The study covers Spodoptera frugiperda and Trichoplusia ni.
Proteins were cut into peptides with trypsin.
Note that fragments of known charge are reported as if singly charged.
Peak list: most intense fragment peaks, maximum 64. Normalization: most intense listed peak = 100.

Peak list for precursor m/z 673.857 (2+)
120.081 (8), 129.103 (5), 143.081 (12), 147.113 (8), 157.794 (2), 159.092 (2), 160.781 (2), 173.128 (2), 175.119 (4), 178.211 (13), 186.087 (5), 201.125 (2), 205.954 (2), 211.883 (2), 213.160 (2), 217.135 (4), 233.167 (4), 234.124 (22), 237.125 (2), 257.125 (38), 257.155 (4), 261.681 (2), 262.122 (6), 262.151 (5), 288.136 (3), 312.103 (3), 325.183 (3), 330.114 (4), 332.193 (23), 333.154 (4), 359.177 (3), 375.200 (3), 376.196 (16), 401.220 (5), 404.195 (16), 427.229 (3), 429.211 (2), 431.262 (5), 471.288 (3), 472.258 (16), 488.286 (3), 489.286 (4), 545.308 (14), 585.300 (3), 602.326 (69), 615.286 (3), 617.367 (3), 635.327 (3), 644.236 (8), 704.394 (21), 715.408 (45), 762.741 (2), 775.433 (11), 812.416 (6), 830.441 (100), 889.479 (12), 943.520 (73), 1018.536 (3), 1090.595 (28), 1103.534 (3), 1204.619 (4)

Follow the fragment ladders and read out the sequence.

The precursor at m/z 673.857 with charge 2+ has a neutral mass of 1345.699 Da.

The y series is read from the C-terminus and starts from water plus a proton (19.018):
y1 147.113: +128.095 = K
y3 332.193: +185.080 = perhaps A + N, or G + Q (order unknown)
y4 431.262: +99.069 = V
y5 488.286: +57.024 = G
y6 545.308: +57.022 = G
y7 602.326: +57.018 = G
y8 715.408: +113.082 = L/I
y9 830.441: +115.033 = D
y10 943.520: +113.079 = L/I
y11 1090.595: +147.075 = F
y12 1204.619: +114.024 = N
From the last y ion to the intact peptide (MH+): 142.09 = possibly A + A

Beginning at a proton (1.007), read the b ions from the N-terminus:
b2 143.081: +142.074 = possibly A + A
b3 257.125: +114.044 = N
b4 404.195: +147.070 = F

Together the steps give (142.074 Da)NFLDLGGGV(185.080 Da)K, with each open stretch written as its mass. Leu and Ile weigh the same, so both are written L.

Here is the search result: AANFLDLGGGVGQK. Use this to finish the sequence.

AA accounts for the 142.074 gap (calc. 142.074).
GQ accounts for the 185.080 gap (calc. 185.080).
Its calculated mass is 1345.699 Da, and the precursor gives 1345.699.

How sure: 0.99
Matched peaks:
- 120.081: imm(F)
- 129.103: y1-H2O+
- 143.081: b2+
- 147.113: y1+
- 186.087: int AN
- 257.125: b3+
- 332.193: y3+
- 333.154: int ANF
- 376.196: a4+
- 404.195: b4+
- 431.262: y4+
- 472.258: y10++
- 488.286: y5+
- 545.308: y6+
- 585.300: y7-NH3+
- 602.326: y7+
- 615.286: b6-NH3+
- 715.408: y8+
- 812.416: y9-H2O+
- 830.441: y9+
- 943.520: y10+
- 1090.595: y11+
- 1204.619: y12+